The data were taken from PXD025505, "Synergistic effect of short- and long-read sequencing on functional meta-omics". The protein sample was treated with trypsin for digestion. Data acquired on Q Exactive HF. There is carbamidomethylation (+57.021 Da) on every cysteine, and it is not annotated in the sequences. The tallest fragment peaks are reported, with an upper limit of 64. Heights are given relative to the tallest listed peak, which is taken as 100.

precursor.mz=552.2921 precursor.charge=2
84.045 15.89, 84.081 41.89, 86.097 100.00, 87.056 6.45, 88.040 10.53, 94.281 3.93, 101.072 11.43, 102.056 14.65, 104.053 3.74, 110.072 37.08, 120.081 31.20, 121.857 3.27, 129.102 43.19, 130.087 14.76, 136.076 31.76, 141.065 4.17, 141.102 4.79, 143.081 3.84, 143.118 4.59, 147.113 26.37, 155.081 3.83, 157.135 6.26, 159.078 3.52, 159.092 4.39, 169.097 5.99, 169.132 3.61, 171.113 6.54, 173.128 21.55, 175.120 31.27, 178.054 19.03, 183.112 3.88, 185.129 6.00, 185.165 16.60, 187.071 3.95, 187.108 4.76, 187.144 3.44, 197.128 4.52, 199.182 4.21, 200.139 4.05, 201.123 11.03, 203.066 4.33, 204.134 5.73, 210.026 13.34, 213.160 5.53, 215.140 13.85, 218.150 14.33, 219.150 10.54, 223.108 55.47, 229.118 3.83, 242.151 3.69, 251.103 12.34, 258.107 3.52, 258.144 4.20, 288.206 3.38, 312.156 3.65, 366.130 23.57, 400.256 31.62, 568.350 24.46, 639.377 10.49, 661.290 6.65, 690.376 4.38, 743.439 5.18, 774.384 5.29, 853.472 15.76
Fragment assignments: 84.08 -> imm K-NH3, 88.04 -> imm D, 129.10 -> y1-H2O, 130.09 -> y1-NH3, 136.08 -> imm Y, 147.11 -> y1, 187.11 -> y2-NH3, 204.13 -> y2, 223.11 -> a2, 251.10 -> b2, 366.13 -> b3, 400.26 -> y4, 568.35 -> y6, 639.38 -> y7, 853.47 -> y9
Plausible peptides: {"SYDVAPAPVGK": 0.99}
Modified residues: none | Monoisotopic mass: 1102.5659 Da | Precursor error: +3.4 ppm | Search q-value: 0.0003 | Measured neutral mass: 1102.570 Da